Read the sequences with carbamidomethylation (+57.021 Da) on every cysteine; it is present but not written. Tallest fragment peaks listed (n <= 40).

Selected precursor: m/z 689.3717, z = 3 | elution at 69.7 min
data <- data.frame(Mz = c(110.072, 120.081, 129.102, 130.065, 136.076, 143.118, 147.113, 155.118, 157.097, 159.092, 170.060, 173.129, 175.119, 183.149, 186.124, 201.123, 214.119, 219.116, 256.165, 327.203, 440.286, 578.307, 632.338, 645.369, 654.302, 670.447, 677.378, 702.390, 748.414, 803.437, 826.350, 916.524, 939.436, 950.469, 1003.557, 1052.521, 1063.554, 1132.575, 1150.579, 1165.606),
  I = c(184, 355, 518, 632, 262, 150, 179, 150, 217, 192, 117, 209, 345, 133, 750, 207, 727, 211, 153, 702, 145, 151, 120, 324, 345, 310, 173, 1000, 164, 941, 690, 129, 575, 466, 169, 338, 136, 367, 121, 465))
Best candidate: [Carbamyl]-LVANHVASDISLTGGSVVQR
Certainty: 99%
Theoretical neutral mass: 2065.0916 Da
Share of listed intensity explained: 50%
Taxon: Homo sapiens
Measured neutral mass: 2065.093 Da
Order not shown by the fragments: N4-H5, S8-D9, G15-Q19
Labelled peaks: {"immonium H": 110.072, "a1": 129.102, "b1": 157.097, "int. IS-CO": 173.129, "y1": 175.119, "int. IS": 201.123, "b2": 256.165, "b3": 327.203, "b5": 578.307, "b12(2+)": 632.338, "y6": 645.369, "b6": 677.378, "y7": 702.390, "b7": 748.414, "y8": 803.437, "y9": 916.524, "b9": 950.469, "y10": 1003.557, "b10": 1063.554, "b11-H2O": 1132.575, "b11": 1150.579}

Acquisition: The sample material stems from Homo sapiens. Conditions of this sample: material: liver tissue; method: LC-MS/MS, Q Exactive HF. Proteins were digested with trypsin. Acquired with HCD fragmentation.